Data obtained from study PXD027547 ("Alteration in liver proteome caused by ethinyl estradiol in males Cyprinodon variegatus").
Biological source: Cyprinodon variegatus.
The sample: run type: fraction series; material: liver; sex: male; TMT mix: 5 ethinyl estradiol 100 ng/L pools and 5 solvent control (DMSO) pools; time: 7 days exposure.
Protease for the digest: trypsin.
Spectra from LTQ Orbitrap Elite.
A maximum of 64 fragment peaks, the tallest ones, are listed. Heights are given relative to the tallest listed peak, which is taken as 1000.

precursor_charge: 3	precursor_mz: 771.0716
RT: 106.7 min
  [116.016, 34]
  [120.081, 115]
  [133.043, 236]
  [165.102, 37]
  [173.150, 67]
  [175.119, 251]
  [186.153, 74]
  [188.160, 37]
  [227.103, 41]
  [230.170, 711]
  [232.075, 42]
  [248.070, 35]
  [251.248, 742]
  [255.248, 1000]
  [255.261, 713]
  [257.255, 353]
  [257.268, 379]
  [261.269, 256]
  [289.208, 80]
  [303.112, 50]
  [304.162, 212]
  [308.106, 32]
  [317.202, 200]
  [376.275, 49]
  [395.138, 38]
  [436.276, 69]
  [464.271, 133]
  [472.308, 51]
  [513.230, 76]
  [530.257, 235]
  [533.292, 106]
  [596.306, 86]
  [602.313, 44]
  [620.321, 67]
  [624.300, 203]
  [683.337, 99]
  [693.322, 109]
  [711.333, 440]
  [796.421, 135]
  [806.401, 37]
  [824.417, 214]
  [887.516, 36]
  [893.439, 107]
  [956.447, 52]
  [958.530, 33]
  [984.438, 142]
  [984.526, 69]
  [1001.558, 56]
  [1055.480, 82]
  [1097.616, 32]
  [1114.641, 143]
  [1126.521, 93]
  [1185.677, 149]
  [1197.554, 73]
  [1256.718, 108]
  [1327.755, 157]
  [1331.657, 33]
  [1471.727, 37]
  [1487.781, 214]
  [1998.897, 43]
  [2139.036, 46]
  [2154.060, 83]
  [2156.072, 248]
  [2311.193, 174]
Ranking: {"(+229.16)-SFC(+57.02)SIC(+57.02)AAALNK(+229.16)PEER": 0.99}
Mods: a TMT 6/10/11-plex tag on the N-terminus, carbamidomethylation on C3, carbamidomethylation on C6 and a TMT 6/10/11-plex tag on K12; Molecular formula: C93[13C]8H165N25[15N]2O30S2; Calculated mass: 2310.1866 Da; Protein match: D-dopachrome decarboxylase (A0A3Q2CSB7); Position in protein: 22-37; Protein's organism: Cyprinodon variegatus
Assignments: {"175.12": "y1", "304.16": "y2", "530.26": "y4", "887.52": "y5", "1001.56": "y6", "1114.64": "y7", "1185.68": "y8", "1256.72": "y9", "1327.76": "y10", "1487.78": "y11", "317.20": "b1", "464.27": "b2", "624.30": "b3", "711.33": "b4", "824.42": "b5", "984.44": "b6", "1055.48": "b7", "1126.52": "b8", "1197.55": "b9", "513.23": "y4-17", "984.53": "y6-17", "1097.62": "y7-17", "693.32": "b4-18", "806.40": "b5-18", "289.21": "a1", "436.28": "a2", "596.31": "a3", "683.34": "a4", "796.42": "a5", "956.45": "a6", "2311.19": "p", "303.11": "int. C(+57.02)AA", "395.14": "int. FC(+57.02)S", "120.08": "Imm-F", "133.04": "Imm-C(cam)", "230.17": "intact tag"}